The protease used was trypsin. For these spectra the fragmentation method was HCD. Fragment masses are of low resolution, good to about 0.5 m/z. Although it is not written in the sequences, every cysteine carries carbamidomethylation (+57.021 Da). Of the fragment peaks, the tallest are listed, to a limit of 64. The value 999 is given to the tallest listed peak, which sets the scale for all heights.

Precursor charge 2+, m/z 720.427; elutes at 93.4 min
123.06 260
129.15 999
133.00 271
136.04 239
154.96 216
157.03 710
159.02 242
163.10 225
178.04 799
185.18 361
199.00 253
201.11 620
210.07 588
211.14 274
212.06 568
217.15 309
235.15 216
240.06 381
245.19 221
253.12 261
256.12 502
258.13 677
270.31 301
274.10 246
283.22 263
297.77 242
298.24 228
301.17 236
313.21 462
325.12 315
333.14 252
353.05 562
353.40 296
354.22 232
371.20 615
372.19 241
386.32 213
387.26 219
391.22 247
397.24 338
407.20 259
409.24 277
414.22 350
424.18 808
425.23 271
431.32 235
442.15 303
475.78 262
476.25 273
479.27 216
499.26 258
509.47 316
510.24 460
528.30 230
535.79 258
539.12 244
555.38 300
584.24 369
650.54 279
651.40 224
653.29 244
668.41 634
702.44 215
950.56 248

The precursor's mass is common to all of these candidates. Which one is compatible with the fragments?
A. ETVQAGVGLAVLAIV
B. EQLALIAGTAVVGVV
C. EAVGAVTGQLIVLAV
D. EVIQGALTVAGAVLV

Option B.

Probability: 99%
Annotated peaks:
y2	217.15
b2-H2O	240.06
y3-H2O	256.12
b2	258.13
y3	274.10
b3	371.20
a4	414.22
b4-H2O	424.18
b4	442.15
b5	555.38
b6	668.41
b10-H2O	950.56